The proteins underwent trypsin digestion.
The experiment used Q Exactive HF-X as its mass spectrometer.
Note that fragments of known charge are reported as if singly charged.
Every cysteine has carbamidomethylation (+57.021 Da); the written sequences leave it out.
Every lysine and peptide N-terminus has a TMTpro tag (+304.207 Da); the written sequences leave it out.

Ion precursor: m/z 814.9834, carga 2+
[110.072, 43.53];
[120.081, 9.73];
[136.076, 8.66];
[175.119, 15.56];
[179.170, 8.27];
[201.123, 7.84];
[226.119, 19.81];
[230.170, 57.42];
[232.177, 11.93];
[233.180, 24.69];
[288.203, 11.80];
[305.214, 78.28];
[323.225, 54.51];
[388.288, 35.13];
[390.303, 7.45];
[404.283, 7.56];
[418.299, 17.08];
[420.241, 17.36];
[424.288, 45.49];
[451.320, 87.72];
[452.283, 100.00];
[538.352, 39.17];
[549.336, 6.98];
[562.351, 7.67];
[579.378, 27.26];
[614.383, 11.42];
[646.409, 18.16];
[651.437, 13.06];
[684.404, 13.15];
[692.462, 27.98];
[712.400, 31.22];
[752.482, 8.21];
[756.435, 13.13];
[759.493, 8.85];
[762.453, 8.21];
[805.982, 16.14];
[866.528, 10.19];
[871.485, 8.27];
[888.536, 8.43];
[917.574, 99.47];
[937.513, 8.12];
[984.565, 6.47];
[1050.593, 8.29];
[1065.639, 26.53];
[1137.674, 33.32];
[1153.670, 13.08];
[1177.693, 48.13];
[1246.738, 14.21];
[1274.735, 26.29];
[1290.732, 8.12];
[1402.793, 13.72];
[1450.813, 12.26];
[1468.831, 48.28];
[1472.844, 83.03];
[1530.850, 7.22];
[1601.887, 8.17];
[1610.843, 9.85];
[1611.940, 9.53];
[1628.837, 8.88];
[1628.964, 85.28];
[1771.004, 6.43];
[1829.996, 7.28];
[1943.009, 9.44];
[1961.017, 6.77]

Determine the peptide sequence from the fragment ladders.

The precursor sits at m/z 814.9834 with charge 2+, so the neutral mass is 1627.952 Da.

From a start of water plus a proton (19.018), the y ions read from the C-terminal end:
y1 451.320: +432.302 = K(+304.21)
y2 579.378: +128.058 = Q
y3 692.462: +113.084 = L/I
y5 917.574: +225.112 = a gap (could be P + Q, in either order)
y7 1177.693: +260.119 = a gap (could be L/I + M(+15.99), or P + Y, in either order)
Spacing between the final y ion and MH+: 451.27 = F with the terminal +304.21

b ions read from the N-terminal end; the starting point is a proton (1.007):
b1 452.283: +451.276 = F with the terminal +304.21
b2 549.336: +97.053 = P
b3 712.400: +163.064 = Y
b5 937.513: +225.113 = a gap (could be P + Q, in either order)
b6 1050.593: +113.080 = L/I
Whole peptide (MH+, less water) minus the last b ion: 560.36 = a gap (could be K(+304.21) + Q, in either order)

Reading, N- to C-terminus: FPY<gap 225.113>LQK (unresolved stretches are given as masses). L is written for L/I.

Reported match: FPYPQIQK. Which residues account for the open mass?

225.113 = PQ (calculated 225.111)
The peptide's calculated mass is 1627.958 Da.

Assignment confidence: almost certain, 99%
Assignments: 452.283 b1, 917.574 y5, 451.320 y1, 1628.964 prec, 305.214 intact tag, 1177.693 y7, 424.288 a1, 712.400 b3, 692.462 y3, 579.378 y2, 805.982 prec-H2O²⁺, 684.404 a3, 120.081 imm F, 136.076 imm Y, 1050.593 b6, 937.513 b5, 562.351 y2-NH3, 549.336 b2